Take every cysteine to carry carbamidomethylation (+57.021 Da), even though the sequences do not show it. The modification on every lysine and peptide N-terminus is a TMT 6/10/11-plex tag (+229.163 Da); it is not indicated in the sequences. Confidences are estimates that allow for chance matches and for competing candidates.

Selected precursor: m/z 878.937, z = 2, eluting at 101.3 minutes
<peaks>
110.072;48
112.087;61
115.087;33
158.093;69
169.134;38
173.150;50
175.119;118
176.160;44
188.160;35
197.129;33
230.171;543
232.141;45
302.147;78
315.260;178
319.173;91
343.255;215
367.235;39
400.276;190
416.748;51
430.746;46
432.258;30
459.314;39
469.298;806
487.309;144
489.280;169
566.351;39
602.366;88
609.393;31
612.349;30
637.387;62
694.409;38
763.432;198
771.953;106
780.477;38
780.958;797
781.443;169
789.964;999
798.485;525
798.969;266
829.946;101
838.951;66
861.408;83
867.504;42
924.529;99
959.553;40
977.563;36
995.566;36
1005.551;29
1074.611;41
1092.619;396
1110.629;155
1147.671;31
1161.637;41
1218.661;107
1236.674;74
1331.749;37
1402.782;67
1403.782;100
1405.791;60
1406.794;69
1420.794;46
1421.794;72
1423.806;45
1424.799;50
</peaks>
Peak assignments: 469.298 is b3-H3PO4, 230.171 is intact tag, 798.485 is y8, 1092.619 is y12-H3PO4, 343.255 is b1, 400.276 is b2, 315.260 is a1, 489.280 is y5, 175.119 is y1, 829.946 is prec-H3PO4++, 924.529 is y10-H3PO4, 319.173 is y3, 602.366 is y6, 861.408 is b7-H3PO4, 302.147 is y3-NH3, 158.093 is y1-NH3, 637.387 is b5-H3PO4, 112.087 is imm(R-NH3), 232.141 is y2, 867.504 is y9-H3PO4, 367.235 is int. PVLG, 566.351 is b4-H3PO4, 694.409 is b6-H3PO4, 169.134 is int. PV-CO, 780.477 is y8-H2O, 995.566 is y11-H3PO4, 197.129 is int. PV, 432.258 is y4
Proposed peptides:
1. LGS(+79.97)PAGS(+79.97)PVLGISGR 0.99
Modifications: phosphorylation on S3 and phosphorylation on S7 | Calculated monoisotopic mass: 1755.8525 Da | Matched intensity: 50% | Source protein: Diacylglycerol kinase theta (Dgkq, Q6P5E8) | Position in protein: 20-34 | Species: Mus musculus | Observed mass: 1755.859 Da | Order not shown by the fragments: S3-S7, P8-V9

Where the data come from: Sample from Mus musculus. Enzyme: trypsin. Fragmentation | HCD.